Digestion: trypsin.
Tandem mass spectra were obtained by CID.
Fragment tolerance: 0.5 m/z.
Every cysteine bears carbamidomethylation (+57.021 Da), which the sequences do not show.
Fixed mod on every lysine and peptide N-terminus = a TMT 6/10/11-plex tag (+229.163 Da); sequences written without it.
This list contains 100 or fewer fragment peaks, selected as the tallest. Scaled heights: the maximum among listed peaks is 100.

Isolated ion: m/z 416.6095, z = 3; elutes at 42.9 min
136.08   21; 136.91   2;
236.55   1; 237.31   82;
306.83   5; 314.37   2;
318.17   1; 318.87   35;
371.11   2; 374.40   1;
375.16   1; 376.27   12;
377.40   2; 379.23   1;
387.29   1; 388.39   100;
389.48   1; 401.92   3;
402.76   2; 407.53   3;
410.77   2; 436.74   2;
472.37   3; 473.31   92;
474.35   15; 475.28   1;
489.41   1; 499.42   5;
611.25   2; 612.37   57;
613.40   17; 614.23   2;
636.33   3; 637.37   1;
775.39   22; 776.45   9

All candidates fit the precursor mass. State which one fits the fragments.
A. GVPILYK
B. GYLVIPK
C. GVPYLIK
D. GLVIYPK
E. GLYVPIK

D = GLVIYPK.

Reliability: firm
Ions assigned:
b5^2 388.39
y2 473.31
y2^2 237.31
b4 612.37
y3^2 318.87
b5 775.39
Y immonium 136.08
b4 iso1 613.40
y2 iso1 474.35
y1 376.27
b5 iso1 776.45
b4^2 306.83
b3 499.42
y3 636.33
y6-H2O^2 472.37
y1 iso1 377.40
y3 iso1 637.37